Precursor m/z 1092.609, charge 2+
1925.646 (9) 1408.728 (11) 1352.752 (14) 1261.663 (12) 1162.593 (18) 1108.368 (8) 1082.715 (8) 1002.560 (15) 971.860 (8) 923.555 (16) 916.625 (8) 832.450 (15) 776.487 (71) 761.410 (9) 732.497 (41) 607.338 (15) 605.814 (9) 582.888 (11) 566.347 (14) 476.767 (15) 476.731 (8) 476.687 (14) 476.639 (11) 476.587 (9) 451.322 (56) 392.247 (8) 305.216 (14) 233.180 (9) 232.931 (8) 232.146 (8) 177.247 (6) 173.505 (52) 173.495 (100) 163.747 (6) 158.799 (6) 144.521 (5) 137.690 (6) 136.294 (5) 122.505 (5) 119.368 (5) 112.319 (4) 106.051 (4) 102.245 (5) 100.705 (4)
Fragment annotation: y1 +K[+304.2071] 451.322, y2 +D 566.347, y4 +PL 776.487, y5 +F 923.555, y9 1352.752, b1 +[+304.2071]-S 392.247, b4 +TGG 607.338, b6 +PG 761.410, b7 +A 832.450, b9 +GL 1002.560, b10 +C[+57.0215] 1162.593, b11 +V 1261.663, b12 +F 1408.728, cleaved tag 305.216
Assignment: [+304.2071]-STGGPGAGLC[+57.0215]VFPLDK[+304.2071]
Confidence: very high
Calculated monoisotopic mass: 2183.1906 Da | Intensity explained: 42% | Bonds covered: 10 of 15 | Source protein: Plexin-B2 (Plxnb2, B2RXS4) | Location: 304-319 | Neutral mass: 2183.203 Da | Order not fixed by the main ion series: T2-G4, P5-G6, G8-L9, P13-L14

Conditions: Derived from Mus musculus. Proteins were digested with trypsin. Instrument and fragmentation method: Orbitrap Fusion, HCD.